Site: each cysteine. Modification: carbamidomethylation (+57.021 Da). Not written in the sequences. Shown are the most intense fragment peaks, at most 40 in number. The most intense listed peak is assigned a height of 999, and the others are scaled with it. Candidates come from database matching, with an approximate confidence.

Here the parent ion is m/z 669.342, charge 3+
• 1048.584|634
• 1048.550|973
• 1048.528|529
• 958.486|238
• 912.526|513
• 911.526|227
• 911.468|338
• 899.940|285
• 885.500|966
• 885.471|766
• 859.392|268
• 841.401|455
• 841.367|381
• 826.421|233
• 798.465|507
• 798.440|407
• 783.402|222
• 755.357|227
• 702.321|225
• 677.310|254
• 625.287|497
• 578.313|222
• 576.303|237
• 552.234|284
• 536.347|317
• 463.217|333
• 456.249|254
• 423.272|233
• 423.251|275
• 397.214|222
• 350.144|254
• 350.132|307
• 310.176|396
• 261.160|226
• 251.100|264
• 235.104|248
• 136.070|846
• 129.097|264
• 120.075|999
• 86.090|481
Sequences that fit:
1. NGPVEGAFSVYSDFLLYK, highly likely, 90%
Formula: C95H136N20O28
Cleavages seen: 7 of 17
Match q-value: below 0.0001
Protein's organism: Homo sapiens
Explained peaks:
310.18	y2
350.13	internal SDF
463.22	internal SDFL
536.35	y4
625.29	b7
798.44	y6
859.39	b9
885.47	y7
1048.53	y8

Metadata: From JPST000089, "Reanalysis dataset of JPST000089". The biological source of the sample is Homo sapiens. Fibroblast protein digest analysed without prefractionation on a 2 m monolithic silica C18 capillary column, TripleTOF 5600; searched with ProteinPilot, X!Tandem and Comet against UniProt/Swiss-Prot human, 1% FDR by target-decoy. Sample conditions: strain: TIG-120; material: dermal fibroblast cells. Protease: trypsin. The instrument was TripleTOF 5600.